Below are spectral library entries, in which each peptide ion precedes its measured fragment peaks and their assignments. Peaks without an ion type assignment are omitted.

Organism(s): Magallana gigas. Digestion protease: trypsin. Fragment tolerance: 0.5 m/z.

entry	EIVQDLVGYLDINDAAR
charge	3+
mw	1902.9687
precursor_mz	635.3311
> 246.25=10.3 y2
> 432.31=14.9 y4
> 444.47=30.8 y8++
> 500.37=8.4 b9-H2O++
> 509.42=26.7 b9++
> 526.00=8.2 y9++
> 546.32=72.4 y5
> 547.28=17.9 y5 13C
> 554.51=54.2 y10++
> 566.07=40.1 b10++
> 623.42=41.4 b11++
> 659.39=32.8 y6
> 680.12=26.2 b12++
> 698.46=13.1 b6
> 718.10=13.7 y13++
> 773.72=7.6 y14-NH3++
> 774.47=100.0 y7
> 775.46=32.0 y7 13C
> 779.53=21.1 b7-H2O
> 782.12=18.4 y14++
> 797.48=35.5 b7
> 798.54=14.2 b7 13C
> 830.27=15.9 b15++
> 836.54=7.8 b8-H2O
> 854.49=20.3 b8
> 865.77=15.9 b16++
> 887.56=21.3 y8
> 888.56=8.7 y8 13C
> 999.56=13.7 b9-H2O
> 1017.56=46.8 b9
> 1018.58=22.6 b9 13C
> 1245.68=14.0 b11
> 1246.70=9.0 b11 13C
Estimated probability: 0.99

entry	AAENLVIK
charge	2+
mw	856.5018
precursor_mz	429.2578
> 130.10=2.9 y1-NH3
> 143.07=16.0 b2
> 147.10=10.7 y1
> 260.22=14.5 y2
> 272.17=5.4 b3
> 358.47=8.1 y6++
> 359.38=8.2 y3
> 386.21=3.3 b4
> 393.84=16.8 y7++
> 420.46=47.9 parent-H2O++
> 472.40=3.8 y4
> 482.24=2.4 b5-NH3
> 499.25=6.4 b5
> 500.43=2.7 b5 13C
> 570.33=3.0 a6
> 580.32=5.5 b6-H2O
> 586.36=22.6 y5
> 587.42=8.5 y5 13C
> 598.31=11.6 b6
> 694.35=13.8 b7-NH3
> 695.38=3.4 b7-NH3 13C
> 711.39=20.7 b7
> 712.40=6.0 b7 13C
> 715.44=100.0 y6
> 716.45=32.2 y6 13C
> 786.55=5.7 y7
> 787.53=2.3 y7 13C
Estimated probability: 0.99

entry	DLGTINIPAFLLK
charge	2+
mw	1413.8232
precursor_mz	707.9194
> 260.21=5.1 y2
> 369.19=17.3 b4-H2O
> 373.34=5.5 y3
> 387.24=15.1 b4
> 482.27=35.1 b5-H2O
> 483.29=5.4 b5-H2O 13C
> 500.29=13.7 b5
> 593.93=23.9 y11++
> 596.34=6.0 b6-H2O
> 597.30=9.2 b6-NH3
> 614.31=8.8 b6
> 688.46=96.5 y6
> 689.46=33.6 y6 13C
> 699.03=96.9 parent-H2O++
> 727.39=27.0 b7
> 728.37=9.1 b7 13C
> 801.53=21.2 y7
> 802.51=9.8 y7 13C
> 915.55=100.0 y8
> 916.52=41.0 y8 13C
> 1028.60=34.8 y9
> 1029.61=17.7 y9 13C
> 1042.46=4.2 b10
> 1155.61=7.0 b11
> 1186.67=9.4 y11
> 1187.74=6.7 y11 13C
> 1268.64=4.1 b12
Estimated probability: 0.99

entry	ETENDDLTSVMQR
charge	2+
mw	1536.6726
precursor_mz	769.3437
> 303.26=14.2 y2
> 361.38=12.0 y6++
> 434.27=100.0 y3
> 435.29=24.4 y3 13C
> 474.31=17.1 b4
> 533.28=32.0 y4
> 571.19=18.4 b5-H2O
> 620.31=97.5 y5
> 621.30=25.0 y5 13C
> 654.50=17.6 y11++
> 686.18=36.4 b6-H2O
> 704.26=10.7 b6
> 721.35=87.3 y6
> 722.37=38.1 y6 13C
> 760.51=44.9 parent-H2O++
> 799.25=33.2 b7-H2O
> 817.38=14.2 b7 or y7-NH3
> 834.41=19.5 y7
> 900.35=51.7 b8-H2O
> 918.44=13.2 b8
> 949.43=27.6 y8
> 950.44=14.0 y8 13C
> 1064.37=9.9 y9
> 1086.40=18.6 b10-H2O
> 1087.34=13.9 b10-H2O 13C
> 1104.40=13.0 b10
> 1105.36=8.8 b10 13C
> 1178.48=14.3 y10
> 1179.50=10.6 y10 13C
Estimated probability: 0.99

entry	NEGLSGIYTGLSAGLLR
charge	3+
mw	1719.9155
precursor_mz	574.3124
> 244.08=10.2 b2
> 288.36=11.9 y2
> 401.42=11.5 y3
> 414.34=10.9 b4
> 444.44=6.2 y9++
> 458.37=81.3 y4
> 459.37=13.0 y4 13C
> 468.43=10.8 b9++
> 496.67=9.0 b10++
> 525.87=13.1 y10++
> 529.39=31.7 y5
> 530.35=11.4 y5 13C
> 544.55=7.9 b11-H2O++
> 553.34=50.0 b11++
> 587.98=20.1 b12-H2O++
> 596.94=33.6 b12++
> 616.44=48.9 y6
> 617.47=13.1 y6 13C
> 623.48=100.0 b13-H2O++
> 645.45=16.9 y13-H2O++
> 654.57=17.1 y13++
> 661.01=23.0 b14++
> 671.41=13.0 b7
> 711.15=6.6 y14++
> 717.38=19.4 b15++
> 729.59=12.7 y7
> 730.62=35.0 y15-H2O++
> 739.47=20.9 y15++
> 774.05=20.1 b16++
> 786.52=14.7 y8
> 834.36=9.5 b8
> 992.48=20.5 b10
> 993.46=7.1 b10 13C
> 1105.53=6.5 b11
> 1174.60=7.0 b12-H2O
Estimated probability: 0.99

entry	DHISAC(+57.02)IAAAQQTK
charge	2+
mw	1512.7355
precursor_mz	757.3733
> 253.17=100.0 b2
> 366.24=94.3 b3
> 575.28=64.5 y5
> 646.41=55.1 y6
> 684.41=57.7 b6
> 717.43=93.9 y7
> 797.49=44.4 b7
> 868.43=48.1 b8
> 990.58=47.3 y9
> 1148.60=81.4 y11
> 1261.78=44.9 y12
Estimated probability: 0.99